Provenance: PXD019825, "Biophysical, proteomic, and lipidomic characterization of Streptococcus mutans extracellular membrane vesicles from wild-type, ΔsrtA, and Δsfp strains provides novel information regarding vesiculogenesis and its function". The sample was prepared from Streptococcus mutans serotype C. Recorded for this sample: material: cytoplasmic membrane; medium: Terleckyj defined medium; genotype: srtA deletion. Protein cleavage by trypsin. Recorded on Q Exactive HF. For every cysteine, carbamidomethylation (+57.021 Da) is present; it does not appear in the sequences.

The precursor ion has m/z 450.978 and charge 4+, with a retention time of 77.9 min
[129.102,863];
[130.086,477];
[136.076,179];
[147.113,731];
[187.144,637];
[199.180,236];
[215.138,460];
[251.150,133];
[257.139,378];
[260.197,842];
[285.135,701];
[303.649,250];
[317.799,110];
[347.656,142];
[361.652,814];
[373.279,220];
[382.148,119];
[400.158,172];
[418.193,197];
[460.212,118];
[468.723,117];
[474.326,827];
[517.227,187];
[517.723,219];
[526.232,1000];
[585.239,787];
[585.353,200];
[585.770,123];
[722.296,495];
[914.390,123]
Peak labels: 129.102 (y1-H2O), 130.086 (y1-NH3), 147.113 (y1), 187.144 (y3++), 215.138 (int LT), 251.150 (int HL), 257.139 (a2), 260.197 (y2), 285.135 (b2), 361.652 (b6++), 373.279 (y3), 382.148 (b3-H2O), 400.158 (b3), 418.193 (b7++), 460.212 (b8-NH3++), 468.723 (b8++), 474.326 (y4), 517.227 (b9-H2O++), 517.723 (b9-NH3++), 526.232 (b9++), 585.239 (b5), 585.353 (y5-H2O), 722.296 (b6)
Best candidate: HFDGQHLTDFETLLK
Estimated confidence: 99%
Molecular formula: C82H121N21O25 | Share of listed intensity explained: 90% | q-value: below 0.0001 | Organism: Streptococcus mutans | Neutral mass: 1799.883 Da | Residues whose order the peaks leave open: H1-F2, G4-Q5, F10-E11